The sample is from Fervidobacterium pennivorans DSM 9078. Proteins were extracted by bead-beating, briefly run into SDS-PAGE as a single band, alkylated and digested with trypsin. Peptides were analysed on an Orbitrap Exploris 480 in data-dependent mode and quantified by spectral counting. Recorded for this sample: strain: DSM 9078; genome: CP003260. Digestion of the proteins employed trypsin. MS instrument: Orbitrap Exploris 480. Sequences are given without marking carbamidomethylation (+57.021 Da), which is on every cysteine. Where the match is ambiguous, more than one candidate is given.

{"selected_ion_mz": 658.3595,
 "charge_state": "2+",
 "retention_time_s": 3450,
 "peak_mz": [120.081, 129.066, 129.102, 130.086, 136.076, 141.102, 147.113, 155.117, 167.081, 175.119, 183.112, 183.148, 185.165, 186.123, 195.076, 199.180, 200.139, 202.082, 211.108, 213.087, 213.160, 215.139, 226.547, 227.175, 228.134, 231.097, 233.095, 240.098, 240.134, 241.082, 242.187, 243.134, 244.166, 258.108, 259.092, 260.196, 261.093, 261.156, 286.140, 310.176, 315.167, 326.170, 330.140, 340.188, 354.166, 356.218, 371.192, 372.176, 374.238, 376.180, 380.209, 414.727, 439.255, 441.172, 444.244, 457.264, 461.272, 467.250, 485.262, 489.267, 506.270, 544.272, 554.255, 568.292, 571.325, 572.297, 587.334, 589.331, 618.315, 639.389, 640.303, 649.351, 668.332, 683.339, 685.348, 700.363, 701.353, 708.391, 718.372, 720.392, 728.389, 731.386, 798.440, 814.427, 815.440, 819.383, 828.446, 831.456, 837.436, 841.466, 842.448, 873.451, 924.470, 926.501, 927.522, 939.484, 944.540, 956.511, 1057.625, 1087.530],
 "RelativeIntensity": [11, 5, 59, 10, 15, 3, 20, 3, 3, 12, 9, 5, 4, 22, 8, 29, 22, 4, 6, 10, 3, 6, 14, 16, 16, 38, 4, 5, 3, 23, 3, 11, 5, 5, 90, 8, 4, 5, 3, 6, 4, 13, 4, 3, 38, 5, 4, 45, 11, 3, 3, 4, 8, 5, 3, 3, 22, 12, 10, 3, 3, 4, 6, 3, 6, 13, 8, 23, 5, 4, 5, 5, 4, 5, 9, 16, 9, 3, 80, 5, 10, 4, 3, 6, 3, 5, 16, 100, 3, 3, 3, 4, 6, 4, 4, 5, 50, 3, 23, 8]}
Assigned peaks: 147.11: y1+ +K; 260.20: y2+ +L; 374.24: y3+ +N; 461.27: y4+ +S; 589.33: y5+ +Q; 718.37: y6+ +E; 831.46: y7+ +I; 944.54: y8+ +L; 1057.63: y9+ +L; 259.09: b2+ +EE; 372.18: b3+ +L; 485.26: b4+ +L; 129.10: y1-H2O+; 130.09: y1-NH3+; 242.19: y2-H2O+; 444.24: y4-NH3+; 571.33: y5-H2O+; 572.30: y5-NH3+; 700.36: y6-H2O+; 814.43: y7-NH3+; 927.52: y8-NH3+; 241.08: b2-H2O+; 354.17: b3-H2O+; 467.25: b4-H2O+; 837.44: b7-H2O+; 924.47: b8-H2O+; 231.10: a2+; 457.26: a4+; 649.35: p-H2O++; 199.18: internal LL-CO; 200.14: internal NL-CO; 202.08: internal SN; 215.14: internal EL-CO; 227.18: internal LL; 228.13: internal NL; 240.10: internal EQ-H2O; 243.13: internal EL; 258.11: internal EQ; 315.17: internal SNL; 330.14: internal QSN; 356.22: internal ELL; 371.19: internal IEQ
Candidate sequences: {"EELLIEQSNLK": "99%"}
Mods: none | Molecular formula: C57H98N14O21 | Theoretical neutral mass: 1314.7031 Da | Intensity explained: 72% | Bond coverage: 9 of 10 | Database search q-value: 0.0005 | Protein's organism: Fervidobacterium pennivorans | Order taken from the database: none